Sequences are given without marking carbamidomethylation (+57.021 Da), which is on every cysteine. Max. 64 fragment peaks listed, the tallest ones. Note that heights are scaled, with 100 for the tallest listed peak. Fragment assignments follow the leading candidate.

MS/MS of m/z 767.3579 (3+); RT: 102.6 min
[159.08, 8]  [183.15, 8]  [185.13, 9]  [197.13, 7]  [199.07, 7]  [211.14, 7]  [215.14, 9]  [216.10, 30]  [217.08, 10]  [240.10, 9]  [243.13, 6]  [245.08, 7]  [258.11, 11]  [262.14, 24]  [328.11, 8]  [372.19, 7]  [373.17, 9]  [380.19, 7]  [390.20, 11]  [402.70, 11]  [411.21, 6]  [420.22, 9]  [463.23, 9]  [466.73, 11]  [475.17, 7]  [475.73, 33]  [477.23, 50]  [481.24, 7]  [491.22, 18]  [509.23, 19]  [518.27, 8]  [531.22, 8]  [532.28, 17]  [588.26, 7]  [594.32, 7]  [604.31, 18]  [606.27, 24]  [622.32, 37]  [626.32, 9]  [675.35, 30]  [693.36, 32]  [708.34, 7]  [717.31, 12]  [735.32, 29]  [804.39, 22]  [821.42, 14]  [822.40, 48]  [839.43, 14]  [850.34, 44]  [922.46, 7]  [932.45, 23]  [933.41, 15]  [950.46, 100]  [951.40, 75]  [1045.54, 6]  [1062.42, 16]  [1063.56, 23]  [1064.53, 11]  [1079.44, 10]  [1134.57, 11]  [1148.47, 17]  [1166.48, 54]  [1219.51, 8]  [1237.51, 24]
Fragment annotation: 262.14 -> y2 | 390.20 -> y3 | 477.23 -> y4 | 606.27 -> y5 | 735.32 -> y6 | 850.34 -> y7 | 951.40 -> y8 | 1166.48 -> y10 | 1237.51 -> y11 | 243.13 -> b2 | 509.23 -> b4 | 622.32 -> b5 | 693.36 -> b6 | 822.40 -> b7 | 950.46 -> b8 | 475.73 -> b8^2+ | 532.28 -> b9^2+ | 372.19 -> y3-H2O | 373.17 -> y3-NH3 | 588.26 -> y5-H2O | 717.31 -> y6-H2O | 1062.42 -> y9-NH3 | 531.22 -> y9-H2O^2+ | 1148.47 -> y10-H2O | 1219.51 -> y11-H2O | 491.22 -> b4-H2O | 604.31 -> b5-H2O | 804.39 -> b7-H2O | 402.70 -> b7-H2O^2+ | 932.45 -> b8-H2O | 466.73 -> b8-H2O^2+ | 1045.54 -> b9-H2O | 215.14 -> a2 | 481.24 -> a4 | 594.32 -> a5 | 922.46 -> a8 | 159.08 -> int. AS | 185.13 -> int. LA | 199.07 -> int. TD-H2O | 216.10 -> int. SQ | 217.08 -> int. TD | 240.10 -> int. EQ-H2O | 245.08 -> int. DE | 258.11 -> int. EQ | 380.19 -> int. LEH | 475.17 -> int. TDEE
Putative peptide: ELEHLAEQLASQTDEESQDK
Assignment confidence: 99%
Mods: none
Formula: C94H150N26O41
Monoisotopic mass: 2299.0452 Da
Matched intensity: 82%
Cleavages seen: 15 of 19
Order not fixed by the main ion series: E1-L2, E3-H4, S11-Q12, D19-K20

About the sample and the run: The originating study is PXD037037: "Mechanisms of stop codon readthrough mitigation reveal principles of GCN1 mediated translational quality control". Organisms in this study: Caenorhabditis elegans and Homo sapiens. Protease: trypsin. The instrument in this experiment was Q Exactive HF; ions were fragmented by HCD.